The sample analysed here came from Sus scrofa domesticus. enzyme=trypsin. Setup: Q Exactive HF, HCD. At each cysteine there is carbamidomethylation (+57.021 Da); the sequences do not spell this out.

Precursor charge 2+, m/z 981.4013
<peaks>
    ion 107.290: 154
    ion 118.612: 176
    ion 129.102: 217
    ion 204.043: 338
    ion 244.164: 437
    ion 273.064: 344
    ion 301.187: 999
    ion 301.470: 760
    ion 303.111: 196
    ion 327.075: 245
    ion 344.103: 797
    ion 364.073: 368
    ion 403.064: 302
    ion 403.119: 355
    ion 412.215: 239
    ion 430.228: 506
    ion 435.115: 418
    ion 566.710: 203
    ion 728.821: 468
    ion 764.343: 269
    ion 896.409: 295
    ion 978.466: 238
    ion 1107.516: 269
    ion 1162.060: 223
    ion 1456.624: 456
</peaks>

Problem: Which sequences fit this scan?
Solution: (carb)-CCAAPDHEACFAVEGPK - very likely, 90%

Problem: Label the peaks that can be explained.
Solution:
  129.102 y1-H2O
  204.043 b1
  244.164 y2
  301.187 y3
  303.111 int. CAA
  364.073 b2
  412.215 y4-H2O
  430.228 y4
  435.115 b3
  728.821 y13^2+
  764.343 y14^2+
  978.466 y9
  1107.516 y10
  1456.624 y13